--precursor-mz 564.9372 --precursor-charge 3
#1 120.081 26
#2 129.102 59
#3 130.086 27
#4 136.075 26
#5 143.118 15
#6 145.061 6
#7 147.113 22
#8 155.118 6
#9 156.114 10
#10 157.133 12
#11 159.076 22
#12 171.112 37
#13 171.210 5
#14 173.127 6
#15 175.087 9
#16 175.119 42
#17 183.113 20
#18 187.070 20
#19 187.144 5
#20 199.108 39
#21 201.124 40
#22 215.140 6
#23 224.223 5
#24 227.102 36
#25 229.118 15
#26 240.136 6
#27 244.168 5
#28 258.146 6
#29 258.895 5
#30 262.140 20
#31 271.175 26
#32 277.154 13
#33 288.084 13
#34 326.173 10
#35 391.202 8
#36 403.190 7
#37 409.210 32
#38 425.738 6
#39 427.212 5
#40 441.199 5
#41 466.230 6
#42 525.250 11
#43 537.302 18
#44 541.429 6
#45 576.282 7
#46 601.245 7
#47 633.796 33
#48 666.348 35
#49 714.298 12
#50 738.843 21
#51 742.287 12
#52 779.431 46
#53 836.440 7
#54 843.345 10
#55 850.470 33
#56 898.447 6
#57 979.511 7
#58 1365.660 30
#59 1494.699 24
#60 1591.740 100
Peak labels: y1 +K (147.113), y2 +D (262.140), y3 +F (409.210), y4 +K (537.302), y5 +E (666.348), y6 +L (779.431), y7 +A (850.470), y7++ (425.738), y8 +E (979.511), y9++ +D(+57.02) (576.282), y10++ +D (633.796), y11 +V (1365.660), y12 +E (1494.699), y13 +P (1591.740), b2 +TP (199.108), b6 (714.298), b7 +E (843.345), y1-H2O (129.102), y1-NH3 (130.086), y3-H2O (391.202), y12-H2O++ (738.843), a2 (171.112), internal EV-CO (201.124), internal PE (227.102), internal EV (229.118), internal EK-H2O (240.136), internal EK (258.146), internal DD(+57.02) (288.084), internal PEV (326.173), internal PEVD (441.199), internal PEVDD(+57.02)E (742.287), imm F (120.081)
Proposed peptide: TPEVDD(+57.02)EALEKFDK - 80% or TPEVD(+57.02)DEALEKFDK - 5% or anything else - 15%
Protein match: Beta-lactoglobulin (LGB, P02754) | Organism: Bos taurus | Measured neutral mass: 1691.790 Da

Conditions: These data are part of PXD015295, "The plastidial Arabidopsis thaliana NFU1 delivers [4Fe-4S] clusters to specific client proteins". Sample organism: Arabidopsis thaliana. Recorded for this sample: material: seedlings; time: 14 days; extract: anti-GFP co-immunoprecipitate. The protease used was trypsin. Measurements were performed with Q Exactive as the instrument. The software merged each recognised isotope cluster into one peak at charge 1.